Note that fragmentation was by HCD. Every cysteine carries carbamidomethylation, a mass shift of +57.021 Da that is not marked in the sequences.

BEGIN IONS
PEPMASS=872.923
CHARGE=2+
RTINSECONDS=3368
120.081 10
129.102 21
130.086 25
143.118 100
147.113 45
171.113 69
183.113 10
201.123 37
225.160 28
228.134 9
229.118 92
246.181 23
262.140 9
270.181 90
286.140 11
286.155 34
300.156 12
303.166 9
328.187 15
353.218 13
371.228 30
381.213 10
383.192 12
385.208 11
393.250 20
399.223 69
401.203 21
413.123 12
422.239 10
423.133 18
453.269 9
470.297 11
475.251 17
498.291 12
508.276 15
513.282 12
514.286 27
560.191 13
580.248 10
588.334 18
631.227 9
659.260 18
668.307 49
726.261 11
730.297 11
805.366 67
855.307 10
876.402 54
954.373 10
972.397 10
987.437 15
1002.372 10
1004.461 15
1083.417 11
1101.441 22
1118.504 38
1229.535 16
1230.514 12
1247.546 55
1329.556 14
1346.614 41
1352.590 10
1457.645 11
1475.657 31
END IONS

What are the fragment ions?
- 120.081: imm F
- 129.102: y1-H2O
- 130.086: y1-NH3
- 143.118: a2
- 147.113: y1
- 171.113: b2
- 201.123: VE-CO internal
- 229.118: VE internal
- 246.181: y2
- 270.181: b3
- 328.187: VEV internal
- 371.228: a4
- 381.213: b4-H2O
- 393.250: y3
- 399.223: b4
- 413.123: HCD internal
- 423.133: CDF internal
- 470.297: a5
- 498.291: b5
- 508.276: y4
- 560.191: HCDF internal
- 668.307: y5
- 805.366: y6
- 876.402: y7
- 987.437: y8-NH3
- 1004.461: y8
- 1118.504: y9
- 1229.535: y10-H2O
- 1230.514: y10-NH3
- 1247.546: y10
- 1346.614: y11
- 1352.590: b12
- 1457.645: y12-H2O
- 1475.657: y12

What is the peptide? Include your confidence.
GIVEVENQAHCDFVK 0.99